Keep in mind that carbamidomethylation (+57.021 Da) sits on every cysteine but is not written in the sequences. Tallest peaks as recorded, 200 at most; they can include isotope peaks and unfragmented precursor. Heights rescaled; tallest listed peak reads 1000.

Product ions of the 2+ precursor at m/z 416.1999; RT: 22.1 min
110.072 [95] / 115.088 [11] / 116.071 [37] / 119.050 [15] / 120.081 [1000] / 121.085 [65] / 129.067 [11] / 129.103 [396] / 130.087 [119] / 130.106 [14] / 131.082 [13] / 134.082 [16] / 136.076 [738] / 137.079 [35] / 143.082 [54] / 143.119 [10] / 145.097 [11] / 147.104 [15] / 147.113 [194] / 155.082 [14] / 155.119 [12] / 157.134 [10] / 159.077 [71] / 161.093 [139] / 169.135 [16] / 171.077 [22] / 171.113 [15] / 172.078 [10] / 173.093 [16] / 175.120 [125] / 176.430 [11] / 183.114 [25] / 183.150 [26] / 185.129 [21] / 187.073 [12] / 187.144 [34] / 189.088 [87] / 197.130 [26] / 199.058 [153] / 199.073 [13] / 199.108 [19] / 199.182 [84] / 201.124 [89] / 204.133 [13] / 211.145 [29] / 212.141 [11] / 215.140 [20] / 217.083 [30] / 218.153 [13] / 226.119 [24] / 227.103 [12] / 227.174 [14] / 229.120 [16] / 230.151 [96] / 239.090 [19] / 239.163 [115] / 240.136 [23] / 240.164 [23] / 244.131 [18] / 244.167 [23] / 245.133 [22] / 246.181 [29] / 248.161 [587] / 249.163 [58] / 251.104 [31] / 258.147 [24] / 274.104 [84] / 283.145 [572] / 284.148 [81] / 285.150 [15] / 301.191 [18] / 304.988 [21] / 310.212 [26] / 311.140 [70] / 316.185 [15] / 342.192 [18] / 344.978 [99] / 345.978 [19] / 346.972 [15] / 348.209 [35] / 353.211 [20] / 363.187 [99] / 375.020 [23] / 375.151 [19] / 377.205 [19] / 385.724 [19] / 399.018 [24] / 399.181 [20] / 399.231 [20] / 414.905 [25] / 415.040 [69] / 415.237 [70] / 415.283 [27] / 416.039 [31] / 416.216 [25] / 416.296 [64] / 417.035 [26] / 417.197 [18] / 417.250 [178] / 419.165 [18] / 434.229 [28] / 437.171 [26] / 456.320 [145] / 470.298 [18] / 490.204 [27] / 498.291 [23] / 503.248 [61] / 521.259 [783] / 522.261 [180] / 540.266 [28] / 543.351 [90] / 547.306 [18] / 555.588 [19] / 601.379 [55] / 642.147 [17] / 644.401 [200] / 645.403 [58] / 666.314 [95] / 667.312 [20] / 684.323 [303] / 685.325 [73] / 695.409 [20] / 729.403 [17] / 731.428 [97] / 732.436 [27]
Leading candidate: FYSADTK (prob. 99%)
Molecular formula: C38H54N8O13
Theoretical neutral mass: 830.3810 Da
Explained intensity: 64%
Protein's organism: Homo sapiens
Neutral mass: 830.385 Da
What each peak is:
imm F 120.08
imm F M+1 121.09
y1-H2O+ 129.10
y1-NH3+ 130.09
y1-H2O+ M+1 130.11
SA-CO internal 131.08
imm Y 136.08
imm Y M+1 137.08
y1+ 147.11
SA internal 159.08
AD internal 187.07
DT-CO internal 189.09
DT-H2O internal 199.07
DT internal 217.08
y2-H2O+ 230.15
y2+ 248.16
y2+ M+1 249.16
YS internal 251.10
SAD internal 274.10
a2+ 283.15
a2+ M+1 284.15
a2+ M+2 285.15
b2+ 311.14
y3+ 363.19
SADT internal 375.15
y4-H2O+ 416.22
y4+ 434.23
YSAD internal 437.17
y5-H2O+ 503.25
y5+ 521.26
y5+ M+1 522.26
y6-H2O+ 666.31
y6-H2O+ M+1 667.31
y6+ 684.32
y6+ M+1 685.33

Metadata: Source species: Homo sapiens. Dissociation method: HCD.